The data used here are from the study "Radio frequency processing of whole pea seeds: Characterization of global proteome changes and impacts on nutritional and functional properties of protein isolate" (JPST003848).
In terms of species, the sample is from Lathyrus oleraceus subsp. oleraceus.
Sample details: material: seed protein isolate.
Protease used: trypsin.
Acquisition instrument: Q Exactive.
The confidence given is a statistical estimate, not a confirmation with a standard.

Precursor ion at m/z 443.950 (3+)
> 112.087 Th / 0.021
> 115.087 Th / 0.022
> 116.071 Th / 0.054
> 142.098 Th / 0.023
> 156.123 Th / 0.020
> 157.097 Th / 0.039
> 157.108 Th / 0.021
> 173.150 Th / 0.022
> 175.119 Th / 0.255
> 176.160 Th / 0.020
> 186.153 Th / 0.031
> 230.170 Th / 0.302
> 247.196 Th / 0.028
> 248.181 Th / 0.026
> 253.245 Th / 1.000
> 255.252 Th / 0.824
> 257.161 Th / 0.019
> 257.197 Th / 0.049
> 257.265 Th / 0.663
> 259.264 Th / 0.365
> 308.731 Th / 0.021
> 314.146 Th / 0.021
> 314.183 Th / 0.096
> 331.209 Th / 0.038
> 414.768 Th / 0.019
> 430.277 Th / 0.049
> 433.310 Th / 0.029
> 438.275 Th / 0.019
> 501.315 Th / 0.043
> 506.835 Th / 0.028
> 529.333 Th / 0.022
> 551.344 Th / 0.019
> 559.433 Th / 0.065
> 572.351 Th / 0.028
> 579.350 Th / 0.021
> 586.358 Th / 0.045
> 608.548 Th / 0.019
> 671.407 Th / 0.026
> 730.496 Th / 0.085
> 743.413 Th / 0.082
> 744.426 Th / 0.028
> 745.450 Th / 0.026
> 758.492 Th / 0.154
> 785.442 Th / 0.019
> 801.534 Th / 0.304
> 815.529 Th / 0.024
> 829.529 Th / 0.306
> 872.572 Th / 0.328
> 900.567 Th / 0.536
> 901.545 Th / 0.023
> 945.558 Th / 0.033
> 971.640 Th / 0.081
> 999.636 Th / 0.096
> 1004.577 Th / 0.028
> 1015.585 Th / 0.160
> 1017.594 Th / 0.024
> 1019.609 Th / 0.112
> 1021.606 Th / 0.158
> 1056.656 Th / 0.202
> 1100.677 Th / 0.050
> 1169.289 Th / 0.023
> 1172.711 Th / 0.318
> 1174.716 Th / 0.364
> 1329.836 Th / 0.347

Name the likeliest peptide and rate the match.
* (+229.16)-K(+229.16)GNAAVGVR [firm]

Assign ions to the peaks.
[(112.087, "immonium R-NH3"), (157.108, "y1-H2O"), (175.119, "y1"), (230.170, "intact tag"), (257.161, "y2-NH3"), (314.146, "internal GNAA"), (314.183, "y3-NH3"), (331.209, "y3"), (430.277, "y4"), (438.275, "parent-NH3+++"), (501.315, "y5"), (559.433, "a1"), (572.351, "y6"), (730.496, "a3"), (743.413, "y8"), (758.492, "b3"), (801.534, "a4"), (829.529, "b4"), (872.572, "a5"), (900.567, "b5"), (971.640, "a6"), (999.636, "b6"), (1056.656, "b7"), (1329.836, "parent")]

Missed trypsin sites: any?
n = 1; after K1.

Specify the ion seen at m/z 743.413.
m/z 743.413, ion y8, the last 8 residues (GNAAVGVR), charge 1+.

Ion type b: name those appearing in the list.
b3, b4, b5, b6 and b7.

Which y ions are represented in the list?
y1, y3, y4, y5, y6 and y8.